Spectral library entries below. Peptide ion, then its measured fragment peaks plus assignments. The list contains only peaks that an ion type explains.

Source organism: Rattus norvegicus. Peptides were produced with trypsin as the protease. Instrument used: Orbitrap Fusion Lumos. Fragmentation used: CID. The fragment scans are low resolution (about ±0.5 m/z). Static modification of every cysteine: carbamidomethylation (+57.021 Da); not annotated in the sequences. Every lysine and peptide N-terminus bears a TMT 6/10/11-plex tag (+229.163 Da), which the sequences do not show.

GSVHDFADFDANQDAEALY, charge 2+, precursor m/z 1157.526
473.3 2 b3
610.3 2 b4
725.4 9 b5
726.4 3 b5 isotope
809.3 2 y7
872.4 3 b6
873.4 2 b6 isotope
875.3 23 b14++
910.9 17 b15++
943.5 5 b7
944.5 3 b7 isotope
975.4 54 b16++
1010.9 100 b17++
1058.6 21 b8
1059.5 9 b8 isotope
1067.5 77 b18++
1205.6 5 b9
1206.6 4 b9 isotope
1256.6 2 y11
1320.7 9 b10
1391.7 5 b11
1392.7 5 b11 isotope
1505.8 3 b12
1506.7 4 b12 isotope
1633.8 2 b13
1748.8 2 b14
1749.8 3 b14 isotope
Confidence: confident, 99%

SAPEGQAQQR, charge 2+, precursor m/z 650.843
286.2 5 y2-NH3
289.1 9 a1
317.2 28 b1
360.2 17 a2
370.2 6 b2-H2O
388.2 39 b2
485.3 3 b3
492.8 2 y9++
502.2 5 y4
586.3 6 a4
614.3 47 b4
642.0 65 prec-H2O++
671.3 4 b5
687.3 51 y6
688.3 6 y6 isotope
771.4 4 a6
799.4 25 b6
816.3 4 y7
842.4 2 a7
870.4 20 b7
896.5 3 y8-NH3
913.4 100 y8
914.4 7 y8 isotope
984.5 30 y9
998.5 18 b8
1108.6 3 b9-H2O
1126.6 19 b9
Confidence: confident, 99%